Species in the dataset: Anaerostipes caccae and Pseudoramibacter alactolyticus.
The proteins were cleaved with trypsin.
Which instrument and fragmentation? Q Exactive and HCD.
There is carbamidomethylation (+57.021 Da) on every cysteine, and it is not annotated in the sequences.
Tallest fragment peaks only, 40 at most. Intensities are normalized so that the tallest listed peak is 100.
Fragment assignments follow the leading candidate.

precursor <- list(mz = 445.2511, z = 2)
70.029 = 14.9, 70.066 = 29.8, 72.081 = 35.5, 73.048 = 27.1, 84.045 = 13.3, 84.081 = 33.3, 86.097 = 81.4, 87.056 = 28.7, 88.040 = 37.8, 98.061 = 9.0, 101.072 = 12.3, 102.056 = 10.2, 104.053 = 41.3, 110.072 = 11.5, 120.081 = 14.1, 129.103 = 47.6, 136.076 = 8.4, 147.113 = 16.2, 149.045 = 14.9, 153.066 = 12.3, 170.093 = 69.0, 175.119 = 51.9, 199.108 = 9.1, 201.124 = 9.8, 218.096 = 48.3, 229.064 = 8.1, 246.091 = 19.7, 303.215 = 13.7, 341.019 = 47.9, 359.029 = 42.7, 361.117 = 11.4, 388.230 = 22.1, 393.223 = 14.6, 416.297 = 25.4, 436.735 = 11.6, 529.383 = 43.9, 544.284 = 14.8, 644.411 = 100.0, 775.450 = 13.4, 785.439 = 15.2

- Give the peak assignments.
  {"y(1)+": 175.119, "y(2)+": 303.215, "y(3)+": 416.297, "y(4)+": 529.383, "y(5)+": 644.411, "y(6)+": 775.450, "y(6)++": 388.230, "b(2)+": 246.091, "b(3)+": 361.117, "b(2)-NH3+": 229.064, "a(1)+": 87.056, "a(2)+": 218.096, "parent-NH3++": 436.735, "imm K-NH3": 84.081, "imm L/I": 86.097, "imm D": 88.040, "imm M": 104.053}

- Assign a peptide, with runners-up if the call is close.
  {"NMDLIKR": "99%"}

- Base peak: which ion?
  The signal at m/z 644.411 is annotated y(5)+: the last 5 residues (DLIKR), charge 1+.

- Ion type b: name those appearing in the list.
  b2 and b3.